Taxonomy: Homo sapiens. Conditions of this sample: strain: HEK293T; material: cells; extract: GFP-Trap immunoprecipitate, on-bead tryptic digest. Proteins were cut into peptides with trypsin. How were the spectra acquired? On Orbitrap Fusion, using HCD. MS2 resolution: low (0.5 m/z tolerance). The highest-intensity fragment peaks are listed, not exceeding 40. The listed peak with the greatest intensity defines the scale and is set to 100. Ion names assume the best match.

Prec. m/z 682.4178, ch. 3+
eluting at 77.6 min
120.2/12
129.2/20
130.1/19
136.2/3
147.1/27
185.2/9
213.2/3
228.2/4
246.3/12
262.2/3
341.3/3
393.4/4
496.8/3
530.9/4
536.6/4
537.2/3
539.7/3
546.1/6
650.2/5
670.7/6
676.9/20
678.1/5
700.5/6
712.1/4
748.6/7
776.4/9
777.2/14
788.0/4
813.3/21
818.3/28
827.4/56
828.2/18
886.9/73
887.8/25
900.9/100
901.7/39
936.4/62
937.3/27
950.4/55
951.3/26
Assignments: 147.1 = y1 | 246.3 = y2 | 393.4 = y3 | 213.2 = b2 | 341.3 = b3 | 496.8 = b8^2 | 776.4 = b13^2 | 827.4 = b14^2 | 900.9 = b15^2 | 950.4 = b16^2 | 129.2 = y1-H2O | 228.2 = y2-H2O | 185.2 = a2 | 120.2 = imm(F)
Peptide call: VLQLLRLRQIFNGTFVK 0.90
Modified residues: none; Share of listed intensity explained: 42%; Bonds covered: 7 of 16; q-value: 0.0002; From protein: Large ribosomal subunit protein uL30 (RPL7, P18124); Precursor neutral mass: 2044.232 Da